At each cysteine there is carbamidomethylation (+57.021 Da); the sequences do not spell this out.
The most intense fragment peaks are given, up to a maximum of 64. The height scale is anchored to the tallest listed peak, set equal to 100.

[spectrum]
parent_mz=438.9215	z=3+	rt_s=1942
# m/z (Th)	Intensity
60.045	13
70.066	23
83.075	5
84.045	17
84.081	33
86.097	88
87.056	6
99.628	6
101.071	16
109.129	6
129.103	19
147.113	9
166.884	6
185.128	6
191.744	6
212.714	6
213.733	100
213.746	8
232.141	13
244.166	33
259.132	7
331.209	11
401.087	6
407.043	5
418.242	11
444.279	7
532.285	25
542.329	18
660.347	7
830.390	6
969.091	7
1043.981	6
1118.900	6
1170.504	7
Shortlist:
* KAQITIQNSVGR, 99%
Mods: none; Theoretical neutral mass: 1313.7415 Da; Precursor error: +0.9 ppm; Matched intensity: 48%; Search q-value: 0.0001; Protein match: non-chaperonin molecular chaperone ATPase (CNAG_00334, J9VEL7); Observed mass: 1313.743 Da; Order taken from the database: K1-T5, G11-R12
Ion assignments: 60.045: Imm-S | 84.045: Imm-Q-17 | 84.081: Imm-K-17 | 86.097: Imm-L/I | 87.056: Imm-N | 101.071: Imm-Q | 232.141: y2 | 331.209: y3 | 418.242: y4 | 532.285: y5 | 542.329: b5 | 660.347: y6

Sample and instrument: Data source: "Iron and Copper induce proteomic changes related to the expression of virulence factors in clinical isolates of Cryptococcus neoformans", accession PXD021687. The analysed material came from Cryptococcus neoformans VNI. The protease here was trypsin. For these measurements the instrument was Q Exactive HF.